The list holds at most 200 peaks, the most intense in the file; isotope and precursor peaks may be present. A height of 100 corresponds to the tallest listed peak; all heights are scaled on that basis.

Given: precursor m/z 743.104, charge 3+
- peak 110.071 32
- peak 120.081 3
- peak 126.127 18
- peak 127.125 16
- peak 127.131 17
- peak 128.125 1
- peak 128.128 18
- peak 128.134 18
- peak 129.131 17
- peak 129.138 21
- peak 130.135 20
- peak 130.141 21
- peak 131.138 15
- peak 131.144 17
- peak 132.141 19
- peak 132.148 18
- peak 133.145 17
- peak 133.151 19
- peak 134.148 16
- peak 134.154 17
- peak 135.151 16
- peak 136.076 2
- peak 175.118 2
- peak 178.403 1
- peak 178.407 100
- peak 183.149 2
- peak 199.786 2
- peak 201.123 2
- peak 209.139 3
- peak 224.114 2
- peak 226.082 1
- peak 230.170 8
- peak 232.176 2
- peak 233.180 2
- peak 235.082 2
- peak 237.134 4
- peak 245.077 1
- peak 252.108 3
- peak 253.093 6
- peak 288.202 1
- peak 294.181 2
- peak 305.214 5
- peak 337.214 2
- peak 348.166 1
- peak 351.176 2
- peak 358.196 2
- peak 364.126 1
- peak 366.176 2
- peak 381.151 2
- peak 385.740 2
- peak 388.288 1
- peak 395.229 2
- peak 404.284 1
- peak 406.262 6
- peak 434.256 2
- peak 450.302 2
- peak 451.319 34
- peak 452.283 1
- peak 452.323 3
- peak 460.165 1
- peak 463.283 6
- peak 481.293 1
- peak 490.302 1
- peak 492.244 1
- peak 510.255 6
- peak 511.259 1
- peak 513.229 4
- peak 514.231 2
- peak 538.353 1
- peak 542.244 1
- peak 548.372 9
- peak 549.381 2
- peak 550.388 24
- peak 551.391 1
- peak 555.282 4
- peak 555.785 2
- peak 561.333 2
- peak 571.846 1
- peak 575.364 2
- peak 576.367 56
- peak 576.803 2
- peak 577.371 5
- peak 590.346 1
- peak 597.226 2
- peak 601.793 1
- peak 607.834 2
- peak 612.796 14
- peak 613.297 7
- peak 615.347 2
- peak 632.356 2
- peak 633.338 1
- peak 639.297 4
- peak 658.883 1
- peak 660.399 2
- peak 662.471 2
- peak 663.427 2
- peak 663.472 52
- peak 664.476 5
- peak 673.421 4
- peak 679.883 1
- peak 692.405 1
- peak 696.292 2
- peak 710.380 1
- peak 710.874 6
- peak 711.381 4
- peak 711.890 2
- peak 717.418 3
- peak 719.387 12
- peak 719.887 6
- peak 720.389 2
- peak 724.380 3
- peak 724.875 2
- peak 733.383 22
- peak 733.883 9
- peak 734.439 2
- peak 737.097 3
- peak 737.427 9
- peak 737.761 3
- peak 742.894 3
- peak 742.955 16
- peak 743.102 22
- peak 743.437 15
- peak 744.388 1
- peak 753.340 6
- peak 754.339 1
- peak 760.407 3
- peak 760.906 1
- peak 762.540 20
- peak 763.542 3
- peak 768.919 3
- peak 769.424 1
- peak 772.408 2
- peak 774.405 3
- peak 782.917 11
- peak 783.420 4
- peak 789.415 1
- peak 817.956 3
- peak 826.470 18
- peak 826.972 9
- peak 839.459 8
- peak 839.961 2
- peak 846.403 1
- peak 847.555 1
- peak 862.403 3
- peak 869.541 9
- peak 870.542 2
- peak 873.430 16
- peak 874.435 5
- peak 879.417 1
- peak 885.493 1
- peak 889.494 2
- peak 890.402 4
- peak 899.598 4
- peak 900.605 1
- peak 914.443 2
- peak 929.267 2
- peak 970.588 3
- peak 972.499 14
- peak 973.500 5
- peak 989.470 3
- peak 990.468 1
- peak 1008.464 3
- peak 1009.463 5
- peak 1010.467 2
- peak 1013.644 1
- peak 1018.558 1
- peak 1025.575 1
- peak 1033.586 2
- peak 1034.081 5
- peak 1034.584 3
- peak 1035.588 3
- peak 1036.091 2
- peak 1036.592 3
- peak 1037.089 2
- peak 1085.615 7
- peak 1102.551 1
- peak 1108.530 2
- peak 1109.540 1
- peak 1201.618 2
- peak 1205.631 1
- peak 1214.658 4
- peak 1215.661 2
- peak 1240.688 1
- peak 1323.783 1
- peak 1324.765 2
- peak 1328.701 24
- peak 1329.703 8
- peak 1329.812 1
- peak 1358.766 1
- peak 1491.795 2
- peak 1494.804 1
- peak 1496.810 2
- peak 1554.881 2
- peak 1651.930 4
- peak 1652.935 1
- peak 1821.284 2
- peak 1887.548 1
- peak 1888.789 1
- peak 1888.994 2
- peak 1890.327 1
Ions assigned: b3 at 576.37, y3 at 663.47, y1 at 451.32, imm H at 110.07, y2 at 550.39, b10 at 1328.70, b11^2 at 733.38, prec^3 at 743.10, reporter at 129.14, reporter at 130.14, reporter at 130.14, y4 at 762.54, reporter at 133.15, reporter at 132.14, reporter at 128.13, reporter at 128.13, reporter at 126.13, y12^2 at 826.47, reporter at 132.15, reporter at 131.14, reporter at 129.13, reporter at 133.15, reporter at 127.13, reporter at 134.15, reporter at 127.13, reporter at 135.15, reporter at 134.15, prec^3 iso1 at 743.44, reporter at 131.14, b12^2 at 782.92, b11^2 iso1 at 733.88, y12^2 iso1 at 826.97, a3 at 548.37, prec-17^3 at 737.43, b6 at 869.54, b13^2 at 839.46, b10 iso1 at 1329.70, b8 at 1085.62, b2 at 463.28, b1 at 406.26, int. PPVTD at 510.26, b3 iso1 at 577.37, whole tag at 305.21, y3 iso1 at 664.48, y5 at 899.60, b9 at 1214.66, b12^2 iso1 at 783.42, b4 at 673.42, y12 at 1651.93, int. PPVTDE at 639.30, int. HV at 237.13, y12-17^2 at 817.96, prec-18^3 at 737.10, prec-17^3 iso1 at 737.76, b7 at 970.59, b12-17^2 at 774.41, b11-18^2 at 724.38, int. HV-28 at 209.14, int. NH at 252.11, y1 iso1 at 452.32, y4 iso1 at 763.54, a3 iso1 at 549.38, y5^2 at 450.30, int. NHV at 351.18, b13^2 iso1 at 839.96, int. NH-28 at 224.11, b6 iso1 at 870.54, y11 at 1554.88, int. PPVT at 395.23, b11-18^2 iso1 at 724.88, int. ENH at 381.15, int. PPV at 294.18, b9 iso1 at 1215.66, int. VT at 201.12, y5 iso1 at 900.61, y12 iso1 at 1652.94, y6 at 1013.64, y2 iso1 at 551.39, reporter at 128.13, int. TDEN at 460.17, int. DE at 245.08, y7^2 at 571.85, y9 at 1358.77, int. PPVTD iso1 at 511.26, y9^2 at 679.88, y8-17 at 1240.69, int. PVTDE at 542.24
Hits: {"[TMTpro]-TGLPPVTDENHVIVK[TMTpro]": 0.99}
Formula: C88[13C]14H169N21[15N]4O29; Bond coverage: 13 of 14; From protein: Microtubule-associated protein 2 (MAP2, P11137); Protein positions: 845-859; Protein's organism: Homo sapiens; Measured neutral mass: 2226.290 Da

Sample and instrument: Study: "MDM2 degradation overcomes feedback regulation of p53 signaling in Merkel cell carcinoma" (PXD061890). The origin of the sample is Homo sapiens. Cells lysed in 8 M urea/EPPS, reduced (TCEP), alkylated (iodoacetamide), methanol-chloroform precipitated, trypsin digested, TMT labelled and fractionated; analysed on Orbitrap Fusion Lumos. Protein digestion was performed with trypsin. MS/MS on Orbitrap Fusion Lumos, fragmentation by HCD.